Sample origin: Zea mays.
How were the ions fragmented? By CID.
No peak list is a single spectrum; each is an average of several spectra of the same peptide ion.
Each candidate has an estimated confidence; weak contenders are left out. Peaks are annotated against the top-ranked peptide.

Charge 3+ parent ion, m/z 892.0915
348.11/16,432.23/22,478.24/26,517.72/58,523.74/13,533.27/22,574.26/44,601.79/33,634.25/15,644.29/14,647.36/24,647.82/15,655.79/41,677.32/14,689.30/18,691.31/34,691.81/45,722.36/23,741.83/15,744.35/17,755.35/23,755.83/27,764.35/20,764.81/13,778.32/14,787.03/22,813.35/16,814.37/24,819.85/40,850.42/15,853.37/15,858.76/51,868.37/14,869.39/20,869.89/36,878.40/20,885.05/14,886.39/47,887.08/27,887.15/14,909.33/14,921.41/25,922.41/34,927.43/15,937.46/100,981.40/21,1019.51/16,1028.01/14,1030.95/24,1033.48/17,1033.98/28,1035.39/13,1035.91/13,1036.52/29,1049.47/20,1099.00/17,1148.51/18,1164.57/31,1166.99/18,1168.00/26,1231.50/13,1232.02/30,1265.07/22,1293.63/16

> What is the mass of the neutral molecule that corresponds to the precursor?
It comes to 2673.253 Da, via (m/z − 1.00728) × 3.

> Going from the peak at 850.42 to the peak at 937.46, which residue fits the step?
The gap is 87.04, which matches serine (S), residue mass 87.03.

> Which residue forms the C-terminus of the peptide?
Lysine, i.e. K.

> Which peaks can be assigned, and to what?
m/z 937.46: y(8)
m/z 517.72: b(9)²⁺
m/z 886.39: precursor-NH3³⁺
m/z 691.81: b(12)²⁺ M+1
m/z 574.26: b(10)²⁺
m/z 655.79: b(11)²⁺
m/z 819.85: b(14)²⁺
m/z 869.89: b(15)²⁺ M+1
m/z 691.31: b(12)²⁺
m/z 1164.57: y(10)
m/z 1036.52: y(9)
m/z 1033.98: b(18)²⁺ M+1
m/z 755.83: b(13)²⁺
m/z 478.24: y(4)
m/z 722.36: y(6)
m/z 755.35: y(13)-H2O²⁺
m/z 764.35: y(13)²⁺
m/z 869.39: b(15)²⁺
m/z 1099.00: b(19)²⁺
m/z 1033.48: b(18)²⁺
m/z 1293.63: y(11)
m/z 1019.51: y(9)-NH3
m/z 850.42: y(7)

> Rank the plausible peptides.
  AAHEHTQMQLYAEQVSQLMTTEK, secure

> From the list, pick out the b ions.
b9, b10, b11, b12, b13, b14, b15, b18 and b19.

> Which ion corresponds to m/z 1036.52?
The signal at m/z 1036.52 is annotated y(9): the last 9 residues (VSQLMTTEK), charge 1+.